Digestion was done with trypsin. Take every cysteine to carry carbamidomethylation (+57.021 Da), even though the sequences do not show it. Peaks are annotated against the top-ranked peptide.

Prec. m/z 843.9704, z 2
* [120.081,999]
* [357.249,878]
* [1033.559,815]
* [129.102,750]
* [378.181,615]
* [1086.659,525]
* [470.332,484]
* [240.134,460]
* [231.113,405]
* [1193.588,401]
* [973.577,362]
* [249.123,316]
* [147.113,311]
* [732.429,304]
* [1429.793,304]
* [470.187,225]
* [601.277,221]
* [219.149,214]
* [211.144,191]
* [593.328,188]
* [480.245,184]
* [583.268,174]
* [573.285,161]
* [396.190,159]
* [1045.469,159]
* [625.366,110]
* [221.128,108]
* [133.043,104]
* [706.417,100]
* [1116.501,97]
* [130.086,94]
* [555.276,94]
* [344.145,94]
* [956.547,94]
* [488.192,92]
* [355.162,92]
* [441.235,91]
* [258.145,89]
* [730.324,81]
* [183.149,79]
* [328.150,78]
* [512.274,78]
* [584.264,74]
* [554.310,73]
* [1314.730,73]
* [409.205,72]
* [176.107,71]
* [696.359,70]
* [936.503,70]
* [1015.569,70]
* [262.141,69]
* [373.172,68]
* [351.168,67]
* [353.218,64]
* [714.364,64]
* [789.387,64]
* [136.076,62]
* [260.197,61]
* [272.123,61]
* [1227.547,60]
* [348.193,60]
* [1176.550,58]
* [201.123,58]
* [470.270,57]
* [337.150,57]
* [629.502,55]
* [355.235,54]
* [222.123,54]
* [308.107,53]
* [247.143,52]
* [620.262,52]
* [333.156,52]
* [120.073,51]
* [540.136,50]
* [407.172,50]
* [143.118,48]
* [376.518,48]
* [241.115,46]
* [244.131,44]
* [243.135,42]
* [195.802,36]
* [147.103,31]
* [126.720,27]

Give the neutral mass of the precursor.
The expression (m/z − 1.00728) × 2 evaluates to 1685.926 Da.

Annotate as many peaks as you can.
y1: 147.113
y2: 260.197
y3: 357.249
y4: 470.332
y6: 732.429
y8: 973.577
y9: 1086.659
y12: 1429.793
b2: 258.145
b3: 373.172
b4: 488.192
b5: 601.277
b6: 714.364
y1-H2O: 129.102
y1-NH3: 130.086
y8-NH3: 956.547
b2-H2O: 240.134
b2-NH3: 241.115
b3-H2O: 355.162
b4-H2O: 470.187
b5-H2O: 583.268
b5-NH3: 584.264
b6-H2O: 696.359
a5: 573.285
internal-LP-CO: 183.149
internal-LP: 211.144
internal-KD: 244.131
internal-DDI: 344.145
internal-IIQ: 355.235
immonium F: 120.081

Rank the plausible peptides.
1. EKDDIIQIFDLPLK (very high)

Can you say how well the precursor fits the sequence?
m/z (calc) = 843.9693; error = +1.3 ppm.